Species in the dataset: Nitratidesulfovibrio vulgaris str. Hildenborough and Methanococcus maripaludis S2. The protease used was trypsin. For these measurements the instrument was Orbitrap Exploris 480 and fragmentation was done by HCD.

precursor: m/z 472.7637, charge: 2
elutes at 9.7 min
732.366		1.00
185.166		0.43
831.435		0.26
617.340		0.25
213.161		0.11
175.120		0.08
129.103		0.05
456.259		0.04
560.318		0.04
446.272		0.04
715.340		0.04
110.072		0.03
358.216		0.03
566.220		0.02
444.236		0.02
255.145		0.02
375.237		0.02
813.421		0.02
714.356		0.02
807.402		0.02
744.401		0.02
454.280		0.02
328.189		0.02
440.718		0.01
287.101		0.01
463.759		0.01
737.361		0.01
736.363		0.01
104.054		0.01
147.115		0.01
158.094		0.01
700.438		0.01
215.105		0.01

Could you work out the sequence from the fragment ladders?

Precursor m/z 472.7637 at 2+ works out to 943.513 Da neutral mass.

Stepping through the y ions from the C-terminus, beginning from water plus a proton (19.018):
y1 175.120: +156.102 = R
y3 375.237: +200.117 = possibly L/I + S, or T + V
y4 446.272: +71.035 = A
y5 560.318: +114.046 = N
y6 617.340: +57.022 = G
y7 732.366: +115.026 = D
y8 831.435: +99.069 = V
Spacing between the final y ion and MH+: 113.09 = L/I

b ladder as read from the N-terminus, with a proton (1.007) as the base:
b2 213.161: +212.154 = possibly L/I + V
b3 328.189: +115.028 = D

These steps get as far as LVDGNA(200.117 Da)R, leaving the gaps open. L = Leu or Ile.

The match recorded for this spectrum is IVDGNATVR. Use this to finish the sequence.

200.117: TV, 200.116 by calculation
Its calculated mass is 943.509 Da, and the precursor gives 943.513.

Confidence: 0.99
Fragment matches:
158.094: y_1-NH3
175.120: y_1
185.166: a_2
213.161: b_2
215.105: int. VD
287.101: int. DGN
328.189: b_3
375.237: y_3
446.272: y_4
463.759: precursor-H2O 2+
560.318: y_5
617.340: y_6
714.356: y_7-H2O
715.340: y_7-NH3
732.366: y_7
813.421: y_8-H2O
831.435: y_8